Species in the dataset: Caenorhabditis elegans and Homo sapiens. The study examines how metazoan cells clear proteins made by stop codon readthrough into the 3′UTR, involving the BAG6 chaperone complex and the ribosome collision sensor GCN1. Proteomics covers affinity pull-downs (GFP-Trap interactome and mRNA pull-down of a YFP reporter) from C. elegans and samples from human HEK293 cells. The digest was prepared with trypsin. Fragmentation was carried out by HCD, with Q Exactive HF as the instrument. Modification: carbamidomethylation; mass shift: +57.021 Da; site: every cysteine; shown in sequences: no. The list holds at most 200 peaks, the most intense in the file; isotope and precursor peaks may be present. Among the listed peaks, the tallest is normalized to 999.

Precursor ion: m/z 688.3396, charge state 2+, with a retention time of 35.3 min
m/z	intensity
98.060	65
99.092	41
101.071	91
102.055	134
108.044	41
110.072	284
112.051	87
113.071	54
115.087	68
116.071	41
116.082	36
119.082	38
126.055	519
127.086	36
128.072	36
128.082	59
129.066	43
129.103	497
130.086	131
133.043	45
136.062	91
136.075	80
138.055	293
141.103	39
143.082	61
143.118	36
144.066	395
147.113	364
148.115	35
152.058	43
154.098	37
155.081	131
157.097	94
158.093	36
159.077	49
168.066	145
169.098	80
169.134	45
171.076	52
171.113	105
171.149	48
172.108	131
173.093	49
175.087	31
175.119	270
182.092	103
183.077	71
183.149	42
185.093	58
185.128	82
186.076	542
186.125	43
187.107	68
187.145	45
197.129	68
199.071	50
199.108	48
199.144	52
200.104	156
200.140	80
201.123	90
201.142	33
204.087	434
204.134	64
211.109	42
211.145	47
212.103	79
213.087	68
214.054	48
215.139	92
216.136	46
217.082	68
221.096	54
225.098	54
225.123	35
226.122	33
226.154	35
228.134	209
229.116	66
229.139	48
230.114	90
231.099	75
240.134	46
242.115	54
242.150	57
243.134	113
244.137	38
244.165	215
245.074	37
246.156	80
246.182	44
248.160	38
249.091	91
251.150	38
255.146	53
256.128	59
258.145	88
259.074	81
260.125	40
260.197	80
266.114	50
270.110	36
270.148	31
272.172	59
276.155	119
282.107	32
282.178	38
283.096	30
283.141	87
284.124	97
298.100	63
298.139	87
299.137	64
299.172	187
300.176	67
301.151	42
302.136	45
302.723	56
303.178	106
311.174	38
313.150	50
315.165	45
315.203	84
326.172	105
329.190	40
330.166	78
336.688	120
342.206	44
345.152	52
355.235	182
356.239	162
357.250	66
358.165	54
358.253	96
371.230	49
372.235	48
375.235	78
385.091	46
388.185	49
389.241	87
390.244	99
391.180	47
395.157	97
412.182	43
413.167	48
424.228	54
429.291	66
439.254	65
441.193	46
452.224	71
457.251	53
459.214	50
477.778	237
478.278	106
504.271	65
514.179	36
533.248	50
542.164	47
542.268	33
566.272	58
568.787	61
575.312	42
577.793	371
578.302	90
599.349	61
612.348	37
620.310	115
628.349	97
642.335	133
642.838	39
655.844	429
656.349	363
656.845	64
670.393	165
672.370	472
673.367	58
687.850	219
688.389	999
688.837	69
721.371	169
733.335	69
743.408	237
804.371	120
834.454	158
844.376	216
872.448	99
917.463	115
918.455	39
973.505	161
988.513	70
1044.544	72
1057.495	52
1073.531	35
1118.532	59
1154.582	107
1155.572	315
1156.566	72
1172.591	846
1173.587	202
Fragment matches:
mz,ion
175.119,y(1)+ +R
375.235,y(3)+ +LS
672.370,y(6)+ +PAE
336.688,y(6)++
743.408,y(7)+ +A
872.448,y(8)+ +E
973.505,y(9)+ +T
1044.544,y(10)+ +A
200.104,b(2)+ +QA
182.092,b(2)-H2O+
183.077,b(2)-NH3+
283.141,b(3)-H2O+
284.124,b(3)-NH3+
101.071,a(1)+
172.108,a(2)+
138.055,HexNAc fragment oxonium
144.066,HexNAc fragment oxonium
168.066,HexNAc-2H2O oxonium
186.076,HexNAc-H2O oxonium
204.087,HexNAc oxonium
1172.591,Y0+
240.134,APA internal
298.139,EAP internal
302.136,ATE internal
330.166,ELS internal
102.055,imm(E)
673.367,y(6)+ M+1
1173.587,Y0+ M+1
First choice: QATEAPAELSR plus O-linked sugar of composition HexNAc1 (+203.079 Da), site not determined (strong)